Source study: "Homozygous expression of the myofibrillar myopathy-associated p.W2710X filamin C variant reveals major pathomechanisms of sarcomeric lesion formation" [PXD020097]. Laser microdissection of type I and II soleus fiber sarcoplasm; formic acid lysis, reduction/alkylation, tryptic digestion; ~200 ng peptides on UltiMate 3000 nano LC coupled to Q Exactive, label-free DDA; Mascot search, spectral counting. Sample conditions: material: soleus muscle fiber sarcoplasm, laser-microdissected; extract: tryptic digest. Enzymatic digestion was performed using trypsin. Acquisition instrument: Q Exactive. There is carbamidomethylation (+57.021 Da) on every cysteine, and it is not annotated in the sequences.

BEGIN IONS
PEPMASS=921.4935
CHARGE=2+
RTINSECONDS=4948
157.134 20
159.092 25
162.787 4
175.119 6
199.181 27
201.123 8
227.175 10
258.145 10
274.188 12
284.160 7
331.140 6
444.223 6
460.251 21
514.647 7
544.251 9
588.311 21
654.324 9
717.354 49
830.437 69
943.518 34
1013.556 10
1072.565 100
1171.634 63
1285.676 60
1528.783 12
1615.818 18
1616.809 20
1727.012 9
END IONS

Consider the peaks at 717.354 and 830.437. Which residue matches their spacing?
Taking the difference yields 113.083, in agreement with leucine or isoleucine (L/I), residue mass 113.084.

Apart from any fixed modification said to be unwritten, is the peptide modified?
Negative.

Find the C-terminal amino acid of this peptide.
Arginine [R].

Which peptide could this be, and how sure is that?
LISGWNVEILEQGEVR
Assignment confidence: very strong
Alternative assignments: none close

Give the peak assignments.
1072.57 = y9, 830.44 = y7, 1171.63 = y10, 1285.68 = y11, 717.35 = y6, 943.52 = y8, 199.18 = a2, 159.09 = immonium W, 460.25 = y4, 588.31 = y5, 1616.81 = y14 isotope, 1615.82 = y14, 1528.78 = y13, 274.19 = y2, 258.15 = int(ISG), 227.18 = b2, 654.32 = b6-NH3, 201.12 = int(IS), 444.22 = int(ISGW), 175.12 = y1, 331.14 = int(SGW)